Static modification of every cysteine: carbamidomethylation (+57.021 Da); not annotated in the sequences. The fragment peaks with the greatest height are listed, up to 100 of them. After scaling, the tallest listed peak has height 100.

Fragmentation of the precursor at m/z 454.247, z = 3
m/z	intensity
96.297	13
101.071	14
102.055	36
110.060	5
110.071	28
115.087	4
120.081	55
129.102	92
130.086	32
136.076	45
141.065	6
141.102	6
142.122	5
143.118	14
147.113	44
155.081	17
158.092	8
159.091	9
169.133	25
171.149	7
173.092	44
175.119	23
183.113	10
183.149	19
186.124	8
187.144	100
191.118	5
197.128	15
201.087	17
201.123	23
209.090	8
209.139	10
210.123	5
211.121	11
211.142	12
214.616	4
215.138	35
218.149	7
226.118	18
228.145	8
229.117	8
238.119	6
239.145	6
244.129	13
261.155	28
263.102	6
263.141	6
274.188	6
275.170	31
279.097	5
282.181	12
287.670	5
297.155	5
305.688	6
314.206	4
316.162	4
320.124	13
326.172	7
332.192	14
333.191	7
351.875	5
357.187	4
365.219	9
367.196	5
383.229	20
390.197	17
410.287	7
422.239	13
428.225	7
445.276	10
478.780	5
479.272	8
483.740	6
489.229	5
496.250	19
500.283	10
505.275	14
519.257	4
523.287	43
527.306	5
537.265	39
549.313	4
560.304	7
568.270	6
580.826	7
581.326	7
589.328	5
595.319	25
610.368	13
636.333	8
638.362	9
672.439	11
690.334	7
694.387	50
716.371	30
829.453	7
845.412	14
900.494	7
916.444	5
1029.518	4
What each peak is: 147.113 [y1 +K], 261.155 [y2 +N], 332.192 [y3 +A], 445.276 [y4 +I], 560.304 [y5 +D], 580.826 [y10(2+)], 201.087 [b2 +AE], 428.225 [b4 +AR], 214.616 [b4(2+)], 263.141 [b5(2+) +P], 638.362 [b6 +I], 916.444 [b8 +YD], 129.102 [y1-H2O], 130.086 [y1-NH3], 636.333 [y11-H2O(2+)], 173.092 [a2], 244.129 [a3], 610.368 [a6], 357.187 [internal EAR], 102.055 [Imm-E], 136.076 [Imm-Y], 581.326 [y10(2+) isotope]
Possible sequences:
- AEARPIYDIANK, very high
Modified residues: none | Molecular formula: C60H97N17O19 | Matched intensity: 30% | Bond coverage: 9 of 11 | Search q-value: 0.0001 | Protein match: 2',3'-cyclic-nucleotide 2'-phosphodiesterase/3'-nucleotidase (cpdB, P08331) | Taxon: Escherichia coli | Observed mass: 1359.719 Da

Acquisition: Sampled organism(s): Escherichia coli. The protein sample was treated with trypsin for digestion. MS2 spectra: HCD, acquired on Q Exactive.